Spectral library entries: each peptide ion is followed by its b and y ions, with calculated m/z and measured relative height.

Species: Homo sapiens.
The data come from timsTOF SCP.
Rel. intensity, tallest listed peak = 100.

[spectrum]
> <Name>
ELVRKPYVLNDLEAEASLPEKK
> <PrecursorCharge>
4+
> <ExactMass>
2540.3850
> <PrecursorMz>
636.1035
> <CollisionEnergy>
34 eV
(243.134 21) "b2"
(275.208 50) "y2"
(351.213 13) "y6 2+"
(404.250 41) "y3"
(451.253 25) "y8 2+"
(486.772 50) "y9 2+"
(493.295 30) "b8 2+"
(498.303 50) "b4"
(501.303 100) "y4"
(549.837 19) "b9 2+"
(551.293 24) "y10 2+"
(607.835 37) "y11 2+"
(614.387 30) "y5"
(626.398 27) "b5"
(664.372 49) "b11 2+"
(665.348 47) "y12 2+"
(701.419 44) "y6"
(720.914 20) "b12 2+"
(772.456 35) "y7"
(785.435 15) "b13 2+"
(820.954 46) "b14 2+"
(885.475 23) "b15 2+"
(886.515 27) "b7"
(901.499 26) "y8"
(920.994 23) "b16 2+"
(964.510 25) "b17 2+"
(972.536 23) "y9"
(985.583 26) "b8"
(1098.667 18) "b9"
(1101.579 19) "y10"
(1212.710 9) "b10"
(1327.737 14) "b11"

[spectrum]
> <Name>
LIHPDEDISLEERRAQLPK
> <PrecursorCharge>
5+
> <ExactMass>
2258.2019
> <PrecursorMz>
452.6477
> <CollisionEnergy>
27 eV
(364.234 41) "b3"
(434.777 100) "y7 2+"
(499.299 59) "y8 2+"
(556.345 69) "y5"
(663.878 84) "y11 2+"
(705.357 36) "b6"
(720.420 49) "y12 2+"
(777.934 62) "y13 2+"
(820.384 32) "b7"
(899.968 68) "y15 2+"

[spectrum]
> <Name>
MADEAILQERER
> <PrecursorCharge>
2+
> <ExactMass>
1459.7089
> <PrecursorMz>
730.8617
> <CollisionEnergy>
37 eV
(304.162 43) "y2"
(318.112 5) "b3"
(460.263 100) "y3"
(518.192 28) "b5"
(631.276 38) "b6"
(717.364 40) "y5"
(1014.569 38) "y8"

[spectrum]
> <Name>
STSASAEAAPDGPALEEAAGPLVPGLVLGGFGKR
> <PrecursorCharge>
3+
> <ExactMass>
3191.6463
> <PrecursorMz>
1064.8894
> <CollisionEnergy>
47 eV
(276.119 18) "b3"
(347.156 91) "b4"
(505.225 68) "b6"
(550.832 87) "y11 2+"
(634.268 69) "b7"
(705.305 84) "b8"
(733.946 100) "y15 2+"
(734.431 60) "y7"
(776.342 95) "b9"
(990.568 48) "y20 2+"
(1045.443 43) "b12"
(1209.163 93) "y25 2+"
(1244.682 57) "y26 2+"
(1280.200 30) "y27 2+"

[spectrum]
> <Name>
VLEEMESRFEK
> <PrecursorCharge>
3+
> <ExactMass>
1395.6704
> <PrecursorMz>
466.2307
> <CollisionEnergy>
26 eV
(213.160 28) "b2"
(276.155 26) "y2"
(423.224 24) "y3"
(463.724 31) "y7 2+"
(528.245 69) "y8 2+"
(561.268 45) "b9 2+"
(579.325 19) "y4"
(592.766 49) "y9 2+"
(649.308 100) "y10 2+"
(666.357 27) "y5"
(795.400 49) "y6"
(926.440 15) "y7"
(1055.483 21) "y8"
(1184.525 13) "y9"

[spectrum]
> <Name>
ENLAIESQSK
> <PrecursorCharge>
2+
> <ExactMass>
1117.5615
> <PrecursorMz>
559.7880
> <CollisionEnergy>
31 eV
(244.093 73) "b2"
(449.235 92) "y4"
(578.278 77) "y5"
(691.362 21) "y6"
(762.399 100) "y7"

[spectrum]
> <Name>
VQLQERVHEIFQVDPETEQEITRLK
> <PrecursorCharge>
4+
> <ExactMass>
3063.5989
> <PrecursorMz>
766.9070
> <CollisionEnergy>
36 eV
(444.269 68) "y7 2+"
(469.277 58) "b4"
(495.778 63) "b8 2+"
(559.314 100) "y9 2+"
(560.299 89) "b9 2+"
(630.430 46) "y5"
(672.362 78) "y11 2+"
(754.404 78) "b12 2+"
(759.472 59) "y6"
(843.439 69) "y14 2+"
(861.452 99) "b14 2+"
(887.531 66) "y7"
(916.973 49) "y15 2+"
(990.548 44) "b8"
(1089.545 61) "b18 2+"
(1246.664 39) "y10"

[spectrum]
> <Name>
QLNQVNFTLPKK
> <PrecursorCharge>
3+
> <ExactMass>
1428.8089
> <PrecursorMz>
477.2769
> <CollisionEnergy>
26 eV
(356.193 38) "b3"
(372.261 31) "y3"
(424.255 68) "y7 2+"
(473.790 100) "y8 2+"
(484.251 49) "b4"
(485.345 83) "y4"
(583.320 32) "b5"
(586.392 71) "y5"
(594.840 64) "y10 2+"
(697.363 35) "b6"
(733.461 35) "y6"
(946.572 40) "y8"

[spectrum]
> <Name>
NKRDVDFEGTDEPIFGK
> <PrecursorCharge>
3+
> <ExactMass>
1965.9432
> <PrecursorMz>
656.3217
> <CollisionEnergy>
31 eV
(257.640 29) "b4 2+"
(307.174 35) "b5 2+"
(351.203 32) "y3"
(364.688 29) "b6 2+"
(399.246 5) "b3"
(438.222 32) "b7 2+"
(464.287 7) "y4"
(482.243 3) "y9 2+"
(502.743 100) "b8 2+"
(514.273 13) "b4"
(531.254 26) "b9 2+"
(546.764 31) "y10 2+"
(561.340 54) "y5"
(581.778 26) "b10 2+"
(613.342 17) "b5"
(620.298 30) "y11 2+"
(639.292 31) "b11 2+"
(690.382 19) "y6"
(703.813 24) "b12 2+"
(728.369 25) "b6"
(752.339 29) "b13 2+"
(805.409 12) "y7"
(808.881 35) "b14 2+"
(862.910 28) "y15 2+"
(875.437 32) "b7"
(906.457 19) "y8"
(963.478 21) "y9"
(1004.480 23) "b8"
(1061.501 8) "b9"
(1092.521 13) "y10"

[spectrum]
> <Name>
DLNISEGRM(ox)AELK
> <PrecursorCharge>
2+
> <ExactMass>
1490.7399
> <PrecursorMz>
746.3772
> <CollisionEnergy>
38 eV
(260.197 100) "y2"
(543.277 43) "b5"
(672.320 61) "b6"
(820.435 64) "y7"
(885.442 24) "b8"
(949.477 13) "y8"
(1232.558 35) "b11"

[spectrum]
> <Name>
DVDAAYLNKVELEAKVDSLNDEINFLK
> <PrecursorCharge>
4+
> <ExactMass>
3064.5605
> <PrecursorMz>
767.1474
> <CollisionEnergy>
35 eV
(330.130 61) "b3"
(472.204 39) "b5"
(521.308 37) "y4"
(634.392 69) "y5"
(730.867 51) "b13 2+"
(763.435 40) "y6"
(867.949 43) "y15 2+"
(878.462 71) "y7"
(924.491 58) "y16 2+"
(980.997 100) "b18 2+"
(989.012 58) "y17 2+"
(1037.539 57) "b19 2+"
(1089.557 40) "b10"
(1102.594 69) "y19 2+"

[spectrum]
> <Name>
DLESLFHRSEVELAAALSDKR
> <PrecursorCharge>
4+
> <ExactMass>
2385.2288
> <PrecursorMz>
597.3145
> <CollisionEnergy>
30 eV
(229.118 67) "b2"
(253.140 59) "y4 2+"
(303.214 77) "y2"
(309.682 96) "y5 2+"
(345.201 37) "y6 2+"
(358.161 43) "b3"
(380.719 69) "y7 2+"
(418.241 33) "y3"
(445.193 31) "b4"
(472.780 100) "y9 2+"
(499.756 73) "b8 2+"
(505.273 56) "y4"
(537.301 49) "y10 2+"
(543.272 88) "b9 2+"
(607.794 54) "b10 2+"
(618.357 50) "y5"
(657.328 42) "b11 2+"
(689.394 43) "y6"
(721.849 59) "b12 2+"
(760.431 41) "y7"
(772.923 71) "y14 2+"
(778.391 77) "b13 2+"
(813.910 88) "b14 2+"
(831.468 43) "y8"
(841.453 29) "y15 2+"
(849.428 49) "b15 2+"
(884.947 71) "b16 2+"
(944.552 5) "y9"
(998.505 32) "b8"
(1042.518 39) "b19 2+"
(1085.537 19) "b9"